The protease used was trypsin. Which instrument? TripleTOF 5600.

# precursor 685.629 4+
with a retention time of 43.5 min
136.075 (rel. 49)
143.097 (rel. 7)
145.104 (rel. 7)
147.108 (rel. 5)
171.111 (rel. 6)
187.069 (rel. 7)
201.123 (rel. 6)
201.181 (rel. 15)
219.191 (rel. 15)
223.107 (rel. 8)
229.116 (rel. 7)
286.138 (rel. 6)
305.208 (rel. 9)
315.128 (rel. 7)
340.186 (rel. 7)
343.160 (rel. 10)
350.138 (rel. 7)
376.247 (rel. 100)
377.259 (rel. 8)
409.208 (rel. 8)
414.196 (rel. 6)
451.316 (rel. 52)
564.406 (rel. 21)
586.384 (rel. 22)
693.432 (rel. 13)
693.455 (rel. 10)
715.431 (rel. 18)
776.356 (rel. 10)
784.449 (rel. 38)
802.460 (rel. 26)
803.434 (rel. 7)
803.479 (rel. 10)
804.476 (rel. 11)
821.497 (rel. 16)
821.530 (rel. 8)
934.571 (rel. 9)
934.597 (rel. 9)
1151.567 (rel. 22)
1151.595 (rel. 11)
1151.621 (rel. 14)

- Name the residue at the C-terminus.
  Lysine (K).

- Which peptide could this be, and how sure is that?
  [+304.2054]-APLESYADIGGLDAQIQEIK[+304.2054]
Confidence: 99%

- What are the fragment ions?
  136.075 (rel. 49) [imm. Y]
143.097 (rel. 7) [n/a]
145.104 (rel. 7) [n/a]
147.108 (rel. 5) [n/a]
171.111 (rel. 6) [int(IG)]
187.069 (rel. 7) [n/a]
201.123 (rel. 6) [int(DI-CO)]
201.181 (rel. 15) [n/a]
219.191 (rel. 15) [n/a]
223.107 (rel. 8) [n/a]
229.116 (rel. 7) [int(DI)]
286.138 (rel. 6) [int(DIG)]
305.208 (rel. 9) [n/a]
315.128 (rel. 7) [int(DAQ)]
340.186 (rel. 7) [int(PLE)]
343.160 (rel. 10) [int(DIGG)]
350.138 (rel. 7) [int(YAD)]
376.247 (rel. 100) [b1]
377.259 (rel. 8) [n/a]
409.208 (rel. 8) [n/a]
414.196 (rel. 6) [n/a]
451.316 (rel. 52) [y1]
564.406 (rel. 21) [y2]
586.384 (rel. 22) [b3]
693.432 (rel. 13) [n/a]
693.455 (rel. 10) [y3]
715.431 (rel. 18) [b4]
776.356 (rel. 10) [n/a]
784.449 (rel. 38) [b5-H2O]
802.460 (rel. 26) [b5]
803.434 (rel. 7) [n/a]
803.479 (rel. 10) [y4-H2O]
804.476 (rel. 11) [y4-NH3]
821.497 (rel. 16) [y4]
821.530 (rel. 8) [n/a]
934.571 (rel. 9) [n/a]
934.597 (rel. 9) [y5]
1151.567 (rel. 22) [n/a]
1151.595 (rel. 11) [b8]
1151.621 (rel. 14) [n/a]

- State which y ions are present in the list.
  y1, y2, y3, y4 and y5.

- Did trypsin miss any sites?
  No missed cleavages.

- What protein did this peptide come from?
  AAA+ ATPase domain-containing protein (Ahy_A06g027839, A0A445CPZ1), residues 185 to 204 (not unique: other genes encoding it, 1).

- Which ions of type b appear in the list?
  b1, b3, b4, b5 and b8.